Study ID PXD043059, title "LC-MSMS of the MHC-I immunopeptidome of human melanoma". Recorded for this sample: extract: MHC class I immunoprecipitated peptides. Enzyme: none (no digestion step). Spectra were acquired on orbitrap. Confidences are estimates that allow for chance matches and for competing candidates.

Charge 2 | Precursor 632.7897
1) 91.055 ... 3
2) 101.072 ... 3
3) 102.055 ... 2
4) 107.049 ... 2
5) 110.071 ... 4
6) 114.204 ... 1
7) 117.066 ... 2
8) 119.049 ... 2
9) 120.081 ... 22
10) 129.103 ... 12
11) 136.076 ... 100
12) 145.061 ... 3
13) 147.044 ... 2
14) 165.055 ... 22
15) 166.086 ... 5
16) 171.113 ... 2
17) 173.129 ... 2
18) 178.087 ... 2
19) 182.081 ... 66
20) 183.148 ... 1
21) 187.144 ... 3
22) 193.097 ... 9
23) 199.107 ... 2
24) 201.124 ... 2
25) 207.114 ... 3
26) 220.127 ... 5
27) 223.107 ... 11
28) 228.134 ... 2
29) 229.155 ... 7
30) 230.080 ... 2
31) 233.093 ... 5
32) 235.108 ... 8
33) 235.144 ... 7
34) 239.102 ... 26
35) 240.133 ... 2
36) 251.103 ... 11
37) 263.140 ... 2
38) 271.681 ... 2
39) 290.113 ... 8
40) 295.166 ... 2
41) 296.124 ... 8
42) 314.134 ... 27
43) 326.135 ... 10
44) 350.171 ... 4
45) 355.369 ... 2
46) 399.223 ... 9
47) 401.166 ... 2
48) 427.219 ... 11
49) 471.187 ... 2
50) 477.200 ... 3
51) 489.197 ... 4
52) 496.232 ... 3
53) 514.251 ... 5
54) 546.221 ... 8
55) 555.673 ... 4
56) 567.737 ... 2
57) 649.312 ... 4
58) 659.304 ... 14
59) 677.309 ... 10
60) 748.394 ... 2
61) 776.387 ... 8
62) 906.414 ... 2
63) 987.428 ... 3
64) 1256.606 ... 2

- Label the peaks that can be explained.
  y(1)+ +Y 182.08, y(2)+ +G 239.10, y(3)+ +S 326.14, y(4)+ +Y 489.20, b(2)+ +PT 199.11, b(3)+ +D 314.13, b(4)+ +I 427.22, b(5)+ +S 514.25, b(6)+ +Y 677.31, b(7)+ +V 776.39, y(4)-H2O+ 471.19, b(3)-H2O+ 296.12, b(6)-H2O+ 659.30, a(2)+ 171.11, a(4)+ 399.22, int. SG-CO 117.07, int. SG 145.06, int. IS-CO 173.13, int. IS 201.12, int. SY-CO 223.11, int. SY-H2O 233.09, int. YV-CO 235.14, int. SY 251.10, int. YV 263.14, int. SYV 350.17, immonium Y 136.08

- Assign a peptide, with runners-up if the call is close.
  PTDISYVYSGY
Confidence: firm, 99%

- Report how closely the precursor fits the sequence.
  Theoretical m/z 632.7902; mass error -0.9 ppm.

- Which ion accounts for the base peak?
  m/z 136.076 = immonium Y; the immonium ion of tyrosine.

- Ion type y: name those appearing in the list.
  y1, y2, y3 and y4.